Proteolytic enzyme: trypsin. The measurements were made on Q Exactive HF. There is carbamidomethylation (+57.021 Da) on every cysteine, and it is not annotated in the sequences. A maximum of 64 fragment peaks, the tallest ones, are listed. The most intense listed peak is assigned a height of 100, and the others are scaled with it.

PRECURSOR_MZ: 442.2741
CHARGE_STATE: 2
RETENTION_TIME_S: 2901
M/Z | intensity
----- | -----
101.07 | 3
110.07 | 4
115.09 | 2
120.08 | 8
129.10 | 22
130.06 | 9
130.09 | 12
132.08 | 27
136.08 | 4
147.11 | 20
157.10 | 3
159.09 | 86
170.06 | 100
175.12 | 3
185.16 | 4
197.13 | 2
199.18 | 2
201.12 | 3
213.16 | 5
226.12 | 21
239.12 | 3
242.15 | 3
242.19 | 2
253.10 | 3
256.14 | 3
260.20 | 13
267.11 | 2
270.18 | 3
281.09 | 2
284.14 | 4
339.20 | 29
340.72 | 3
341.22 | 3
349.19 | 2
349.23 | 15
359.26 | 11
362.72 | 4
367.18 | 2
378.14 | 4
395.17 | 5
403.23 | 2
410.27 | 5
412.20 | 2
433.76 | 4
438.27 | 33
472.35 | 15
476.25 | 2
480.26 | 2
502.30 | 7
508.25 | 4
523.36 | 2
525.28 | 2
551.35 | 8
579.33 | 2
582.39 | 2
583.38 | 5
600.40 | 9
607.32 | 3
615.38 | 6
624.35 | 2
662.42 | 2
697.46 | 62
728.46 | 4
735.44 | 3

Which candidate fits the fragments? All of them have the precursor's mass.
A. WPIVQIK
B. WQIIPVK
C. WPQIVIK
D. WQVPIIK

The answer is C. Matched b and y ions: 7 for A, 3 for B, 11 for C and 5 for D.

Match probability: 99%
Assignments: {"101.07": "Q immonium", "129.10": "y1-18", "130.09": "y1-17", "147.11": "y1", "159.09": "W immonium", "185.16": "internal IV-28", "213.16": "internal IV", "226.12": "internal PQ", "242.15": "internal QI", "242.19": "y2-18", "256.14": "a2", "260.20": "y2", "284.14": "b2", "339.20": "internal PQI", "340.72": "y6-17^2", "341.22": "internal QIV", "349.23": "y6^2", "359.26": "y3", "395.17": "b3-17", "412.20": "b3", "433.76": "parent-17^2", "438.27": "internal PQIV", "472.35": "y4", "508.25": "b4-17", "525.28": "b4", "551.35": "internal PQIVI", "583.38": "y5-17", "600.40": "y5", "607.32": "b5-17", "624.35": "b5", "697.46": "y6"}